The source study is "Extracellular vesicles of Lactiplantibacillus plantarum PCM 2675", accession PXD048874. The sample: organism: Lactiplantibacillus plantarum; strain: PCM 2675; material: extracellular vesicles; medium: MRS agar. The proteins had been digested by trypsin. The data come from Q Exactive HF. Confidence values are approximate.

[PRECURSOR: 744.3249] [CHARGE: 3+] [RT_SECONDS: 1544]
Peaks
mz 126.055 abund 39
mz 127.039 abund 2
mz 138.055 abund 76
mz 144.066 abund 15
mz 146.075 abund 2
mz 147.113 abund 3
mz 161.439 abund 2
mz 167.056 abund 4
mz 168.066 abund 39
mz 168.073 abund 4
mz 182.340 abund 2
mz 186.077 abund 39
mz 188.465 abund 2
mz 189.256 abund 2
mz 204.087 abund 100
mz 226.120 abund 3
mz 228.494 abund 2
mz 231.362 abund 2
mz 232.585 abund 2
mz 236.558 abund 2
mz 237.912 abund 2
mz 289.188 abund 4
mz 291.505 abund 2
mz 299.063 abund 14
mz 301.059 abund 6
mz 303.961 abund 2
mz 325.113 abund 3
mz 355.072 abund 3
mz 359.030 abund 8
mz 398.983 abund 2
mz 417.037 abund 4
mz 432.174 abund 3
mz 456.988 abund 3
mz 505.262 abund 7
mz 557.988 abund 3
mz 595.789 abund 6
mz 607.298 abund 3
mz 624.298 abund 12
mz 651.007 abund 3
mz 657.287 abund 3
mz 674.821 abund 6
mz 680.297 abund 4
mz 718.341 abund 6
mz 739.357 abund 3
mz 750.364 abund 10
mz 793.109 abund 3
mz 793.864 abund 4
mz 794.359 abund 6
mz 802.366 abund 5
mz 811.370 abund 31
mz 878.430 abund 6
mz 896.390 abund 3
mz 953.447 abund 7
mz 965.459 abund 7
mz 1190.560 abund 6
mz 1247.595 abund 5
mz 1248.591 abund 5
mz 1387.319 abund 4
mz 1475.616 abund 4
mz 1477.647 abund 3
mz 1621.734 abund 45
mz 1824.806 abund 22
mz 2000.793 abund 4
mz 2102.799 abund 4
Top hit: ADSTGPQSQSSASEAAK and O-linked sugar of composition HexNAc3 (+609.238 Da), position not fixed by the fragments
Confidence: 90%
Observed mass: 2229.953 Da
Identified fragments: oxonium HexNAc fragment at 138.055, oxonium HexNAc fragment at 144.066, y1 at 147.113, oxonium HexNAc-2H2O at 168.066, oxonium HexNAc-H2O at 186.077, oxonium HexNAc at 204.087, internal PQ at 226.120, y3 at 289.188, b5 at 432.174, y5 at 505.262, y12++ at 595.789, y13++ at 624.298, b7 at 657.287, y14++ at 674.821, y15++ at 718.341, y8 at 750.364, Y0++ at 811.370, y9 at 878.430, y10 at 965.459, y12 at 1190.560, y13 at 1247.595, y13 13C at 1248.591, b16 at 1475.616, Y0 at 1621.734, Y1 at 1824.806